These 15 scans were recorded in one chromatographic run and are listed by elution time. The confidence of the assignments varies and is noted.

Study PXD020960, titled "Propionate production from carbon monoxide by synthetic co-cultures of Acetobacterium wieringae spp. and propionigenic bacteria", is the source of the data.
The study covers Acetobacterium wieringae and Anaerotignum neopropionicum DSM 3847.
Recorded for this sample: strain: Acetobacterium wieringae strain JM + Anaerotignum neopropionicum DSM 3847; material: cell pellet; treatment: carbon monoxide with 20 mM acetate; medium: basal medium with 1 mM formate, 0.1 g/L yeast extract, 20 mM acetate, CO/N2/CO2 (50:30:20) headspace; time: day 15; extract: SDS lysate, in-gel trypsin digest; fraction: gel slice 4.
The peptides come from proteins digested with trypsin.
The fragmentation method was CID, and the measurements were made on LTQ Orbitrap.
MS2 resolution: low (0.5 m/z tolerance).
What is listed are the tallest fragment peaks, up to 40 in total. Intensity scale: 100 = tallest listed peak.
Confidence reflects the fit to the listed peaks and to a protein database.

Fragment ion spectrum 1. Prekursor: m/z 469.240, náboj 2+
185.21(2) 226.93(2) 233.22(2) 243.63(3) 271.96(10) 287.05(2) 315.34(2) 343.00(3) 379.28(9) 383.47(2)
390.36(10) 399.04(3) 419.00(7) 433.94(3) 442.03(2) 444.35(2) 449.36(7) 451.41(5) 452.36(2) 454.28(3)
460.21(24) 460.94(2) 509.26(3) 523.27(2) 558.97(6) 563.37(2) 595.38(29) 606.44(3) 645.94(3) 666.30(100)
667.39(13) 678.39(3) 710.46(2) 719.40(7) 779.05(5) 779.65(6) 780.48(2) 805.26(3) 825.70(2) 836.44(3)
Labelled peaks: 666.30: y6+, 595.38: y5+, 460.21: precursor-H2O++, 667.39: y6+ 13C, 390.36: y7++, 271.96: b3+, 379.28: y3+, 836.44: y8+, 454.28: b5-H2O+, 343.00: b4+
Sequence: TGIAESGFR (0.95)
Molecular formula: C40H64N12O14 | Protein's organism: Acetobacterium wieringae | Residues the ladder does not order: E5-S6, G7-R9

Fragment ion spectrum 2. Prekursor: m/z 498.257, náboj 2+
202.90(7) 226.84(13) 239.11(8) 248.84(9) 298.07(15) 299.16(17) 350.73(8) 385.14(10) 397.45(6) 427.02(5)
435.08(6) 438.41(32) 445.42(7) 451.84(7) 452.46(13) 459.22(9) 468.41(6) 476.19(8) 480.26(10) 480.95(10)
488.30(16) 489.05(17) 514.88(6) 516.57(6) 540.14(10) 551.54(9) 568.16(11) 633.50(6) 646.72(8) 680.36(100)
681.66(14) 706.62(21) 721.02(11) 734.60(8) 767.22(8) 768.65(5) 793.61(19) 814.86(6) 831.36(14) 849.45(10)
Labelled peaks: 680.36: y5+, 438.41: y3+, 793.61: y6+, 298.07: b3-H2O+, 831.36: b7-H2O+, 849.45: b7+, 551.54: y4+, 445.42: b4+, 397.45: y6++
Sequence: DSIELYQK (0.90) / DSLELYQK (0.05)
Molecular formula: C44H70N10O16 | Residues the ladder does not order: D1-S2, Y6-Q7

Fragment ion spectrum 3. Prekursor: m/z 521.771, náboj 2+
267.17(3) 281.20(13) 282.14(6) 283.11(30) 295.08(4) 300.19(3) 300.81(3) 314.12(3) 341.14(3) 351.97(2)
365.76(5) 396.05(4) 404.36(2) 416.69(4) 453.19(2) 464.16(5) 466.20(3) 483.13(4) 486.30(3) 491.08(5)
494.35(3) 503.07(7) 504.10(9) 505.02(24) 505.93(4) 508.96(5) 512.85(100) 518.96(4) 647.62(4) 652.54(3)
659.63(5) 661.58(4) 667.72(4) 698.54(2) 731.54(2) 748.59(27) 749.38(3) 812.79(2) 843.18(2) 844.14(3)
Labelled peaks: 512.85: precursor-H2O++, 748.59: y7+, 295.08: b2+, 396.05: b3+, 267.17: a2+, 486.30: y4-NH3+, 453.19: b4+, 404.36: y3+
Sequence: FFTGSVTQR (0.65)

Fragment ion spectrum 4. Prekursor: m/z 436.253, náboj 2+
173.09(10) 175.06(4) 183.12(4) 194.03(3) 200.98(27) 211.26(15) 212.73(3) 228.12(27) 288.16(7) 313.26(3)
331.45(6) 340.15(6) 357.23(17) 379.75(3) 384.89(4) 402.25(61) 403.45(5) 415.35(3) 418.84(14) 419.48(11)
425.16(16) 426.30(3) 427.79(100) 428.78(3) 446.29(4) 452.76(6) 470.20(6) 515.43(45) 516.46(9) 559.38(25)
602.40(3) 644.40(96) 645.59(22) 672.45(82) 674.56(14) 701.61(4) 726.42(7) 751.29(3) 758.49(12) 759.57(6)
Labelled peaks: 644.40: y5+, 402.25: y3+, 515.43: y4+, 228.12: b2+, 645.59: y5+ 13C, 357.23: b3+, 211.26: b2-NH3+, 758.49: y6+, 516.46: y4+ 13C, 288.16: y2+, 470.20: b4+, 759.57: y6+ 13C, 340.15: b3-NH3+, 403.45: y3+ 13C, 175.06: y1+, 379.75: y6++
Sequence: LNEINLR (0.98)
Molecular formula: C37H66N12O12 | Protein's organism: Acetobacterium wieringae | Residues the ladder does not order: none

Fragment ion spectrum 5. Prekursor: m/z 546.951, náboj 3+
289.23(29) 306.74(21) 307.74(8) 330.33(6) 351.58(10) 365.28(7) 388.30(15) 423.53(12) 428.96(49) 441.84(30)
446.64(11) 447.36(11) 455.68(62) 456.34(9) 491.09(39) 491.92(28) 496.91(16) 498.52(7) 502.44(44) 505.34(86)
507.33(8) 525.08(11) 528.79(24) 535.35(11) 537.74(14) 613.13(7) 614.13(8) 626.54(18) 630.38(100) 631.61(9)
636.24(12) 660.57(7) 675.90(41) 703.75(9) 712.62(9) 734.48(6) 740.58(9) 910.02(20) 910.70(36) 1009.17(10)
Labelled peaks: 630.38: y5+, 505.34: b9++, 455.68: b8++, 502.44: y4+, 675.90: b12++, 289.23: y2+, 626.54: b11++, 388.30: y3+, 535.35: b5+, 507.33: a5+, 365.28: y6++
Sequence: ANIHVDM[Oxidation]IVQNVNR (0.90)
Molecular formula: C68H115N23O22S | Residues the ladder does not order: A1-V5, D6-I8, N13-R14

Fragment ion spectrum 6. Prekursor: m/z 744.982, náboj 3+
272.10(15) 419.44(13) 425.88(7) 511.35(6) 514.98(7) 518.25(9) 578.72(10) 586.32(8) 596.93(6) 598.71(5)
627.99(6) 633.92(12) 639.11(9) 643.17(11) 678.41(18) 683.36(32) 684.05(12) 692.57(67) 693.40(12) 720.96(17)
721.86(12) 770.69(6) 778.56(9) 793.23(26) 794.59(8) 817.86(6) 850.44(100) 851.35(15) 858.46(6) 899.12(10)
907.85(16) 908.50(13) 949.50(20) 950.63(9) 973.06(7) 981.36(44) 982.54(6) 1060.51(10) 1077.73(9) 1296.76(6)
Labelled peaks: 850.44: y7+, 692.57: b12++, 981.36: b17++, 683.36: b12-H2O++, 793.23: y6+, 949.50: y8+, 678.41: y5+, 720.96: b13++, 907.85: b16++, 272.10: y2+ or b2-H2O+, 851.35: y7+ 13C, 419.44: y3+, 633.92: b11-H2O++, 643.17: b11++, 578.72: b10++, 1060.51: y9-NH3+, 899.12: b16-H2O++, 1077.73: y9+, 778.56: b14++, 518.25: y4+, 639.11: y11++, 950.63: y8+ 13C, 425.88: y7++, 514.98: b9++, 858.46: b15++
Sequence: EC[Carbamidomethyl]HAGC[Carbamidomethyl]EIAQQVGDC[Carbamidomethyl]VM[Oxidation]PR (0.99)
Molecular formula: C87H141N29O32S4 | Residues the ladder does not order: E1-I8, P18-R19

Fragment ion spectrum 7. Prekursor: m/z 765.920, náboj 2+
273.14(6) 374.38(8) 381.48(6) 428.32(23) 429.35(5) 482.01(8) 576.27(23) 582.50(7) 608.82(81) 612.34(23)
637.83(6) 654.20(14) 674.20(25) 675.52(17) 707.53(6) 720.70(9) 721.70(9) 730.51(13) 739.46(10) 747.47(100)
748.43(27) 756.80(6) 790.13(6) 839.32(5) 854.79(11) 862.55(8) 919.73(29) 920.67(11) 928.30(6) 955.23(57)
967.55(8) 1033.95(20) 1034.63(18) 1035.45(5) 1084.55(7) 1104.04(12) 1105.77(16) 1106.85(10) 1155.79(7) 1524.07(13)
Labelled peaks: 747.47: y6+, 919.73: y8+, 748.43: y6+ 13C, 674.20: y12++, 612.34: b6+, 428.32: y4+, 1034.63: y9+, 1105.77: y10+, 730.51: y6-NH3+ or y13++, 920.67: y8+ 13C, 1106.85: y10+ 13C, 862.55: y7+, 1035.45: y9+ 13C, 429.35: y4+ 13C
Sequence: ALLQADGDYRPALK (0.99)
Molecular formula: C68H111N19O21 | Protein's organism: Anaerotignum neopropionicum | Residues the ladder does not order: A1-L2, L3-Q4, Y9-R10, P11-K14

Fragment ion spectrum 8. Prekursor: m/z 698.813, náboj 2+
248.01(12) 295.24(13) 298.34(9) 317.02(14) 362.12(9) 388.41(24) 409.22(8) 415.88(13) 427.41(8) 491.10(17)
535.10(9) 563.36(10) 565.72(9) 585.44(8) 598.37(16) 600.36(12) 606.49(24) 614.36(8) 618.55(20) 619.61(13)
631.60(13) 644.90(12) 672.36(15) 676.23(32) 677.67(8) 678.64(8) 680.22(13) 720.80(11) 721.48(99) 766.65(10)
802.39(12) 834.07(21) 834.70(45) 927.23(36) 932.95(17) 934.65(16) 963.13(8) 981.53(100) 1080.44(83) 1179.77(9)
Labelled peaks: 981.53: y8+, 721.48: y6+, 1080.44: y9+, 676.23: b6+, 834.07: y7+, 491.10: y4+, 317.02: b3+, 415.88: b4+, 563.36: b5+, 535.10: a5+
Sequence: GC[Carbamidomethyl]VVFIDDDNSR (0.99)
Molecular formula: C57H89N17O22S | Protein's organism: Anaerotignum neopropionicum | Residues the ladder does not order: G1-V3, D9-R12

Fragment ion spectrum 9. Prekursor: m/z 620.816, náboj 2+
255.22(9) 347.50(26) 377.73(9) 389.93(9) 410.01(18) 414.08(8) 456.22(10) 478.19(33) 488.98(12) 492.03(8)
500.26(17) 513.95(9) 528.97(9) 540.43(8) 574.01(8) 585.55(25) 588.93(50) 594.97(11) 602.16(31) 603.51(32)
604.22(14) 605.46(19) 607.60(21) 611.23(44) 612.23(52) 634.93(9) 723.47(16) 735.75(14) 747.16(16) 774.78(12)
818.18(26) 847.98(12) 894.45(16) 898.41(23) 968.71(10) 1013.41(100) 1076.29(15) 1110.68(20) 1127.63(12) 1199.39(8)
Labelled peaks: 1013.41: y8+, 612.23: precursor-H2O++, 478.19: a4+, 347.50: y3+, 898.41: y7+, 894.45: b7+, 1127.63: y9+
Sequence: INDYIQM[Oxidation]LSK (0.90)
Molecular formula: C54H89N13O18S | Protein's organism: Acetobacterium wieringae | Residues the ladder does not order: Y4-M7, L8-K10

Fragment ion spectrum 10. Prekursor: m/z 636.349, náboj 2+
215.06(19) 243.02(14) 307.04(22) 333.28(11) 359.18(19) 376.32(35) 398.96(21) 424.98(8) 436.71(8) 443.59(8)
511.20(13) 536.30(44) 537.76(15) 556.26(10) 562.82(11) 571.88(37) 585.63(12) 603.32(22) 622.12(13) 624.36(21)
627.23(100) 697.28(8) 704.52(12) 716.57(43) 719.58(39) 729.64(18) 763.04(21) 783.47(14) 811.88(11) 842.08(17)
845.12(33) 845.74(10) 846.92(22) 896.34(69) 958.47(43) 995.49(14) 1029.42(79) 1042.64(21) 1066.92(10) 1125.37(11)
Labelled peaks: 627.23: precursor-H2O++, 1029.42: y9+, 896.34: b8+, 958.47: y8+, 716.57: y6+, 376.32: y3+, 845.12: y7+, 603.32: y5+, 359.18: y3-NH3+ or y6++, 215.06: a2+, 243.02: b2+, 1125.37: b10+, 556.26: b5+
Sequence: LEAIEIQVDNK (0.95)
Molecular formula: C55H94N14O20 | Residues the ladder does not order: L1-E2, Q7-V8, D9-N10

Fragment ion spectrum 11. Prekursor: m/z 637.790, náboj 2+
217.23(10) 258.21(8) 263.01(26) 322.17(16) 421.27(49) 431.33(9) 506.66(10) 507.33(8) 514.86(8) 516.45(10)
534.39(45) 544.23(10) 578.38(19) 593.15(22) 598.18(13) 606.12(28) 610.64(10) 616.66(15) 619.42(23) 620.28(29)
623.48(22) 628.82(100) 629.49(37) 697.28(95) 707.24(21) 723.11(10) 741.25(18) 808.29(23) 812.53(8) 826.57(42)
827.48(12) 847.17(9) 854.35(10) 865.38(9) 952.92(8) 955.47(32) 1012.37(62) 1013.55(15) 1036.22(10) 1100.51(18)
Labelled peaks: 628.82: precursor-H2O++, 697.28: y5+, 1012.37: y8+, 421.27: y3+, 534.39: y4+, 826.57: y6+, 955.47: y7+, 263.01: b2+, 578.38: b5+, 741.25: b6+, 1100.51: b9+, 322.17: y2+, 1013.55: y8+ 13C, 827.48: y6+ 13C, 506.66: y8++, 516.45: y4-H2O+, 854.35: b7+, 431.33: b4-H2O+
Sequence: FDGEEYLVM[Oxidation]R (0.99)
Molecular formula: C56H83N13O19S | Protein's organism: Anaerotignum neopropionicum | Residues the ladder does not order: F1-D2

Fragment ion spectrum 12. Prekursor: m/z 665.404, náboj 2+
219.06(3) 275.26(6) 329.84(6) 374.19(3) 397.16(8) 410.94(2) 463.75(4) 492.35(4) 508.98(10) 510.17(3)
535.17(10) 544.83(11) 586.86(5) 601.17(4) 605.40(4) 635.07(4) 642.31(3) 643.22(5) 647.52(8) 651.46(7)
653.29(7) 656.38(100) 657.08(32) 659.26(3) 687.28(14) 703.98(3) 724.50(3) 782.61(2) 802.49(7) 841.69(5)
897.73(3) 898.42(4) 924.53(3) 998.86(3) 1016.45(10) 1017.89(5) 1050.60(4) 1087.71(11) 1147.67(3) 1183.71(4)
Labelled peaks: 656.38: precursor-H2O++, 687.28: y6+, 544.83: y10++, 1087.71: y10+, 1016.45: y9+, 508.98: y9++, 397.16: b4-H2O+, 802.49: y7+, 275.26: y2+, 643.22: b6+, 601.17: y11++, 898.42: y8-NH3+, 897.73: y8-H2O+, 374.19: y3+
Sequence: ELATLDTIVVKK (0.99)
Molecular formula: C60H108N14O19 | Protein's organism: Acetobacterium wieringae | Residues the ladder does not order: T4-L5, T7-V9

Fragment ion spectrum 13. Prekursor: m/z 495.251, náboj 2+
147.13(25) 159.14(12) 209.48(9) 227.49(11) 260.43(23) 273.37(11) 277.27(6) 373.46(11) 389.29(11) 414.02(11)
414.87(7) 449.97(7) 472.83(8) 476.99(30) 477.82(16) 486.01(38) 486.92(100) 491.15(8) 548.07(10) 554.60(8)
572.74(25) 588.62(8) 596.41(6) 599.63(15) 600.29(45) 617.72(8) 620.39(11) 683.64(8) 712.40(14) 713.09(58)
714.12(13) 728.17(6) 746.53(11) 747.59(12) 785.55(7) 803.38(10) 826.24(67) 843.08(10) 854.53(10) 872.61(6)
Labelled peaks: 486.01: precursor-H2O++, 147.13: y1+, 260.43: y2+, 712.40: b6-H2O+, 746.53: y6+, 373.46: y3+, 803.38: y7+, 617.72: y5+, 785.55: y7-H2O+
Sequence: WGEDELLK (0.80)

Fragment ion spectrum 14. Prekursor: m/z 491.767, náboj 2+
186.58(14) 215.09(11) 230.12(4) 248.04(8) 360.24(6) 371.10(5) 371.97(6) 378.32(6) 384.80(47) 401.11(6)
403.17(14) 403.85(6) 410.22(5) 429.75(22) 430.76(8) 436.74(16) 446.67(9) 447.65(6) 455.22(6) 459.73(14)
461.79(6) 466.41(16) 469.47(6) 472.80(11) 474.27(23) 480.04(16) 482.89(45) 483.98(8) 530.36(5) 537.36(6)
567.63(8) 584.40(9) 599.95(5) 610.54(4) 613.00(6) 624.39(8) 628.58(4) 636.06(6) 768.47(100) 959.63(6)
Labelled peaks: nothing assigned
Sequence: unassigned

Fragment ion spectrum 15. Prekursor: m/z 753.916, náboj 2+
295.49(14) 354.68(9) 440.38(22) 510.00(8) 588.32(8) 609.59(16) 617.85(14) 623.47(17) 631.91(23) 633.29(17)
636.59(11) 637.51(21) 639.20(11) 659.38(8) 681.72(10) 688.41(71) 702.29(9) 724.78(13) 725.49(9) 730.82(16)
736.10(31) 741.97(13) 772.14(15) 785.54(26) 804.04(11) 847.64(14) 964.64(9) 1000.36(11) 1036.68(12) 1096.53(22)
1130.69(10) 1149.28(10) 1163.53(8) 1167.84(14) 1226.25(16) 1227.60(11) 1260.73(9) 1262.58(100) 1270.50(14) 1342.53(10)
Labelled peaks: nothing assigned
Sequence: unassigned